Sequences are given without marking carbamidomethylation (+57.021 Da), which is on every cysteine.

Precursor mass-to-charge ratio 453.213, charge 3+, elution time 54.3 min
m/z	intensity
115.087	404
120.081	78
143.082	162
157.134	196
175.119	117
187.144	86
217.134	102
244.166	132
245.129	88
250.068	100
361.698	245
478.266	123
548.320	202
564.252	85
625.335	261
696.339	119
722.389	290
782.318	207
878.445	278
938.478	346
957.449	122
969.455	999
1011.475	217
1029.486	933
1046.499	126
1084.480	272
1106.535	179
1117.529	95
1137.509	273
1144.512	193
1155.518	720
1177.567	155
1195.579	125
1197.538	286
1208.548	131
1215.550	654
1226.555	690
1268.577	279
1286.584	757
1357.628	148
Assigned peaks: 175.119 y1 +R, 548.320 y4 +PLY, 1144.512 y9, 1215.550 y10 +A, 1286.584 y11 +A, 143.082 b2 +AA, 564.252 y9-NH3++, 1197.538 y10-H2O, 1268.577 y11-H2O, 115.087 a2, 1357.628 prec
What it could be:
1. AAADCIGIPLYR with a calcium ion in place of two protons (+37.947 Da) (unlocalised) [uncertain]
Measured neutral mass: 1356.617 Da

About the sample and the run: The sample: organism: Treponema phagedenis; material: cell pellet. Proteins were subjected to digestion with trypsin. The measurements were made on Q Exactive.